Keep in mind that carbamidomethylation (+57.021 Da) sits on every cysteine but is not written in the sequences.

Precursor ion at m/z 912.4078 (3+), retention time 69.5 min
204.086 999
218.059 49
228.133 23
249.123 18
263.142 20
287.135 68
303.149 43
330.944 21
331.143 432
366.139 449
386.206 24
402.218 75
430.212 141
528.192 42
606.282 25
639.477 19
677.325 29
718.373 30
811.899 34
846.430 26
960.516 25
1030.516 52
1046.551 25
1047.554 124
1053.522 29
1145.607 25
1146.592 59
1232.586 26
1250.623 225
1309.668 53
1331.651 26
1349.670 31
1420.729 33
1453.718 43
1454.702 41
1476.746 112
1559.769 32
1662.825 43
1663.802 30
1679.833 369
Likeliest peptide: CGLVPVLAENYN(HexNAc3Hex4)K picked at isotope +1
ID confidence: highly likely, 90%
Not ruled out: nothing close
Share of listed intensity explained: 73% | Bonds covered: 3 of 12 | Species: Homo sapiens
What each peak is: {"ox HexNAc": 204.086, "b2": 218.059, "a3": 303.149, "b3": 331.143, "ox HexHexNAc": 366.139, "a4": 402.218, "b4": 430.212, "ox Hex2HexNAc": 528.192, "y9-NH3": 1030.516, "y9": 1047.554, "Y0": 1476.746, "Y1": 1679.833}

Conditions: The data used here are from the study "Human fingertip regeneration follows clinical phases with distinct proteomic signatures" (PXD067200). The material is from Homo sapiens. Sample details: material: wound fluid; clinical group: fingertip amputation wound; treatment: silicone finger cap. Enzymatic digestion was performed using trypsin. Spectra from Q Exactive HF.